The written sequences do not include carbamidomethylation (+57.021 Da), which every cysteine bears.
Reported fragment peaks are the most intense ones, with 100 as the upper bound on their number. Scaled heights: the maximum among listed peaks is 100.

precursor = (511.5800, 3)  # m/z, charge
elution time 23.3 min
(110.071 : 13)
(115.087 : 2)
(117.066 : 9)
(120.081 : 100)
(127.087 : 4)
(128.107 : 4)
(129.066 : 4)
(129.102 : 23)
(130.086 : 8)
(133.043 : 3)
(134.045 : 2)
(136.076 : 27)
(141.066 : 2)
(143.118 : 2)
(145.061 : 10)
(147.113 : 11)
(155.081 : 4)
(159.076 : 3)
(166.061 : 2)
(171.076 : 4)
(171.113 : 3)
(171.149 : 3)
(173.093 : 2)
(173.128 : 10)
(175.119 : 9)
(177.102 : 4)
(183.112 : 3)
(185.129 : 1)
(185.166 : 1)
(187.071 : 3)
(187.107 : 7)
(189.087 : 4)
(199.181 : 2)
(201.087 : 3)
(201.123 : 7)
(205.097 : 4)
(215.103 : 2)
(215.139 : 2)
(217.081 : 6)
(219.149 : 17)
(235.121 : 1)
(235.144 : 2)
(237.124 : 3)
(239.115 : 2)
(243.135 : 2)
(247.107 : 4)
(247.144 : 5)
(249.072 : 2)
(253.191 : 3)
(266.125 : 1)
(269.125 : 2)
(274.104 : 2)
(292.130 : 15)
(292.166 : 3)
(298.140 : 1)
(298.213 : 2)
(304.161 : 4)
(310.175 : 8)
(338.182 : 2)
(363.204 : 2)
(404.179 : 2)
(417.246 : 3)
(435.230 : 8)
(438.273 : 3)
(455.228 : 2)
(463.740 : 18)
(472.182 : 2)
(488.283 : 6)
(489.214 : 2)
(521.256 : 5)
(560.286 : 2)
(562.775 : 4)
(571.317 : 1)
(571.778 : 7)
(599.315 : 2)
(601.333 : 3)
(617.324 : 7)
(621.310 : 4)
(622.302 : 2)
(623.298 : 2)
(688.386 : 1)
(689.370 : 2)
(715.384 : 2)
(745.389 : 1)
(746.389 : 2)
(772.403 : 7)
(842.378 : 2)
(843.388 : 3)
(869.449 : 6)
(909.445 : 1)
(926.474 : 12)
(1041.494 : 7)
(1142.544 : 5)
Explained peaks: y1 = 147.113, y2 = 310.175, y3 = 438.273, y4 = 601.333, y5 = 715.384, y6 = 772.403, y7 = 869.449, y7(2+) = 435.230, y8 = 926.474, y8(2+) = 463.740, y9 = 1041.494, y9(2+) = 521.256, y10 = 1142.544, y10(2+) = 571.778, y11(2+) = 621.310, b2 = 145.061, b3 = 292.130, y1-H2O = 129.102, y1-NH3 = 130.086, y2-H2O = 292.166, y8-NH3 = 909.445, y8-NH3(2+) = 455.228, y10-H2O(2+) = 562.775, a2 = 117.066, int(GP-CO) = 127.087, int(GP) = 155.081, int(VT-CO) = 173.128, int(GF-CO) = 177.102, int(VT-H2O) = 183.112, int(TD-CO) = 189.087, int(VT) = 201.123, int(GF) = 205.097, int(TD) = 217.081, int(FV-CO) = 219.149, int(FV) = 247.144, int(PGN) = 269.125, int(TDG) = 274.104, int(PGNYK) = 560.286, immonium F = 120.081, immonium Y = 136.076
Top candidate: SGFVTDGPGNYKYK
Chance of being right: 90%
Alternatives: none in contention
PTMs: none
Calculated monoisotopic mass: 1531.7307 Da
Precursor mass error: -8.2 ppm
Bonds covered: 12 of 13
Protein: Attractin (ATRN, O75882)
Protein positions: 142-155
Species: Homo sapiens

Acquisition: Species sampled: Homo sapiens. Recorded for this sample: material: urine; clinical group: healthy; extract: protein fraction (ultrafiltration retentate, digested); fraction: fraction 6; method: LC-MS/MS, Q Exactive. Precursor fragmentation: HCD.